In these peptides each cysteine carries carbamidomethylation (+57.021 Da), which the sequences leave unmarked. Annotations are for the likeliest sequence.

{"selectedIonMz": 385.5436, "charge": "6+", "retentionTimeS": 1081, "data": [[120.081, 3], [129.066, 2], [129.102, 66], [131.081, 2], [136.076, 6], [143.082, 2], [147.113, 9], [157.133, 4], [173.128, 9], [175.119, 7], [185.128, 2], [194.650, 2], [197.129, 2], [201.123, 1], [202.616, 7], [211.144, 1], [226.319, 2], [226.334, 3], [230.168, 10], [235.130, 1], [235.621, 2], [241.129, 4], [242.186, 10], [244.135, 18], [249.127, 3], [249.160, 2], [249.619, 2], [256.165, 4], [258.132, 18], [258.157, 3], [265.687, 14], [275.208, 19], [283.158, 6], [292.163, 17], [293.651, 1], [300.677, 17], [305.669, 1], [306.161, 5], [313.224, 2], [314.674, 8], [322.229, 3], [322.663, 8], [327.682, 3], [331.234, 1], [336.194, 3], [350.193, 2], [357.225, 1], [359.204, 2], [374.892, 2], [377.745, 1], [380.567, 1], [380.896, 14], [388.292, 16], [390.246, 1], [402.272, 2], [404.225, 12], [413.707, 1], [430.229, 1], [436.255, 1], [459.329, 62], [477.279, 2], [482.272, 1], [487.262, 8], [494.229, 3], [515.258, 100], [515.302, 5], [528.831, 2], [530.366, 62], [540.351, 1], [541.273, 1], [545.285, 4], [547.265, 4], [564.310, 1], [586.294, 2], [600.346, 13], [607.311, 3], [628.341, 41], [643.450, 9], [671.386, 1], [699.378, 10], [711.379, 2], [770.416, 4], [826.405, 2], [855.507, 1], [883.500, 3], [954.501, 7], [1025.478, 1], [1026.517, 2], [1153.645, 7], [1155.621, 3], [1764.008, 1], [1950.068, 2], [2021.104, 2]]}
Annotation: 175.119 = y1, 1764.008 = y15, 1950.068 = y17, 2021.104 = y18, 826.405 = b16-NH3²⁺
Possible sequences:
1. ESAAADKRPTVRPSSDVTHKR (90%)
Modified residues: none
Cleavages seen: 4 of 20
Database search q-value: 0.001
Order not fixed by the main ion series: E1-A3, A5-D6, K7-K20
Further peaks fit a co-eluting peptide: SLKDFSSSKR [z=3] - 201.123 = b2, 390.246 = y3, 477.279 = y4, 564.310 = y5, 711.379 = y6, 954.501 = y8

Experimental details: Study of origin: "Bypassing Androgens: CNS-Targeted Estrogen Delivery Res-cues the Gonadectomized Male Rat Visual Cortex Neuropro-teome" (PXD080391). Sample origin: Rattus norvegicus. Protein digestion was performed with trypsin. Instrument | Orbitrap Exploris 480.